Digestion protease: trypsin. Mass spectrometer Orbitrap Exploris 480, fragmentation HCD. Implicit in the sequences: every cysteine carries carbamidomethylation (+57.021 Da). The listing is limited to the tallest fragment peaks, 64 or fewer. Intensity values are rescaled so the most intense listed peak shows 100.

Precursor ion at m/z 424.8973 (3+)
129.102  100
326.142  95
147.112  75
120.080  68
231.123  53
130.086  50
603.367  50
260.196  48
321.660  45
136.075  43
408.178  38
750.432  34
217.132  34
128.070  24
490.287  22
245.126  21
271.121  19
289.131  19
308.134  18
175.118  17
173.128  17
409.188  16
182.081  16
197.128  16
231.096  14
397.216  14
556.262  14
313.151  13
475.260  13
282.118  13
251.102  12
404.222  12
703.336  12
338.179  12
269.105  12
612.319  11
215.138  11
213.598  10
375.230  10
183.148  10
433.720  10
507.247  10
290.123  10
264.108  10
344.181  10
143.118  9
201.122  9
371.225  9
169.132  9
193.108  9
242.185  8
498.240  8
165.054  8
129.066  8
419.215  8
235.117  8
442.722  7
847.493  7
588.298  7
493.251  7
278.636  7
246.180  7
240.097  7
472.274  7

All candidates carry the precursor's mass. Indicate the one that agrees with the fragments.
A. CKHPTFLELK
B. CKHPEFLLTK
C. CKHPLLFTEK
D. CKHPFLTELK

D fits best. A count of matched b and y ions gives 8 for A, 5 for B, 5 for C and 10 for D.

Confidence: firm
Peak identities: 120.080 immonium F, 129.102 y1-H2O, 130.086 y1-NH3, 147.112 y1, 213.598 b3^2+, 242.185 y2-H2O, 260.196 y2, 271.121 b2-H2O, 289.131 b2, 344.181 int(LTE), 371.225 y3-H2O, 408.178 b3-H2O, 419.215 p-NH3^3+, 433.720 b7-H2O^2+, 442.722 b7^2+, 472.274 y4-H2O, 490.287 y4, 498.240 b8-H2O^2+, 507.247 b8^2+, 588.298 int(PFLTE), 603.367 y5, 750.432 y6, 847.493 y7